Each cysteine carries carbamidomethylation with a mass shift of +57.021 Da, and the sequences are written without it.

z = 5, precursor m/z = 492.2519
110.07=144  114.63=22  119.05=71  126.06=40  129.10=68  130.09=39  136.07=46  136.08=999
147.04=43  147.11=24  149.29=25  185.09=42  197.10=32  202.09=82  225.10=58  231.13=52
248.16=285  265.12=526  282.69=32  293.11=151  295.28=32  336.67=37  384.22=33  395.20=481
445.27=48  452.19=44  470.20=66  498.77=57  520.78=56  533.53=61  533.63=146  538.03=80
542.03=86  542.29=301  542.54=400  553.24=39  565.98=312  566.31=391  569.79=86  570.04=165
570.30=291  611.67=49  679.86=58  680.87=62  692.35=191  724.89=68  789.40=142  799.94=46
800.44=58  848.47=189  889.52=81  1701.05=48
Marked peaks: 110.07 = immonium H; 129.10 = y1-H2O; 130.09 = y1-NH3; 136.08 = immonium Y; 147.11 = y1; 185.09 = int PS; 197.10 = int SH-CO; 225.10 = int SH; 248.16 = y2; 265.12 = a2; 293.11 = b2; 395.20 = y7 2+; 533.63 = y14 3+; 565.98 = y15 3+; 566.31 = y15 3+ isotope; 611.67 = y16 3+; 692.35 = y6; 789.40 = y7; 799.94 = y14 2+; 800.44 = y14 2+ isotope; 848.47 = y15 2+
Sequences that fit:
  YESSASHPPPRPPKHPSVEETK | strong
Modified residues: none; Elemental formula: C108H165N31O35; Precursor mass error: +6.0 ppm; Matched intensity: 63%; Taxon: Homo sapiens; Measured neutral mass: 2456.223 Da

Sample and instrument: Species of origin: Homo sapiens. enzyme=trypsin. Peptides were fragmented with HCD.